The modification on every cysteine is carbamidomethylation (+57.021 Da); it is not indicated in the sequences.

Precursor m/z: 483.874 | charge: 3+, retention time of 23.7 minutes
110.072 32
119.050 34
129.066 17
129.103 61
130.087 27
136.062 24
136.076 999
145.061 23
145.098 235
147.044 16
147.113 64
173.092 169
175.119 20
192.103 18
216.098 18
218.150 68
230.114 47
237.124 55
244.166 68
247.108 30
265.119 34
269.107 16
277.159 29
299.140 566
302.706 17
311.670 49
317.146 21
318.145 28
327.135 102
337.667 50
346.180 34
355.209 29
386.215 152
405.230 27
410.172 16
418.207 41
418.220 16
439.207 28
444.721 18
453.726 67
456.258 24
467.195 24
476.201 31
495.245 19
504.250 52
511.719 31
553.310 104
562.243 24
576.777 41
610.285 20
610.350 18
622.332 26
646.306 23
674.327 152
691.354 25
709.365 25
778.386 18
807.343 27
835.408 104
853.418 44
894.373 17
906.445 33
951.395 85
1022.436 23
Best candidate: YYTAGSSS[Phospho]PTHAK, very strong, 98%
Modifications: phosphorylation on S8 | Calculated mass: 1448.5973 Da | Share of listed intensity explained: 73% | Bonds covered: 10 of 12 | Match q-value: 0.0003 | Protein match: Claudin-11 (CLDN11, O75508) | Protein positions: 191-203 | Species: Homo sapiens | Termini: one end was not made by the enzyme | Order not fixed by the main ion series: S7-S8
What each peak is: 147.113 -> y(1) +K | 218.150 -> y(2) +A | 355.209 -> y(3) +H | 456.258 -> y(4) +T | 553.310 -> y(5) +P | 277.159 -> y(5)++ | 807.343 -> y(7) +SS[Phospho] | 894.373 -> y(8) +S | 951.395 -> y(9) +G | 476.201 -> y(9)++ | 1022.436 -> y(10) +A | 511.719 -> y(10)++ | 562.243 -> y(11)++ +T | 327.135 -> b(2) +YY | 129.103 -> y(1)-H2O | 130.087 -> y(1)-NH3 | 622.332 -> y(6)-H3PO4 | 311.670 -> y(6)-H3PO4++ | 709.365 -> y(7)-H3PO4 | 853.418 -> y(9)-H3PO4 | 467.195 -> y(9)-H2O++ | 410.172 -> b(3)-H2O | 299.140 -> a(2) | 129.066 -> AG internal | 145.061 -> GS internal | 145.098 -> TA-CO internal | 173.092 -> TA internal | 216.098 -> AGS internal | 230.114 -> TAG internal | 237.124 -> YT-CO internal | 247.108 -> YT-H2O internal | 265.119 -> YT internal | 317.146 -> TAGS internal | 110.072 -> immonium H | 136.076 -> immonium Y

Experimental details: Source species: Homo sapiens. Sample details: material: brain tissue, hippocampal formation; clinical group: Alzheimer's disease (Braak stage III-IV); extract: Fe(III)-IMAC phosphopeptide enrichment. The proteins were cleaved with trypsin. Recorded with HCD fragmentation (instrument: Q Exactive HF).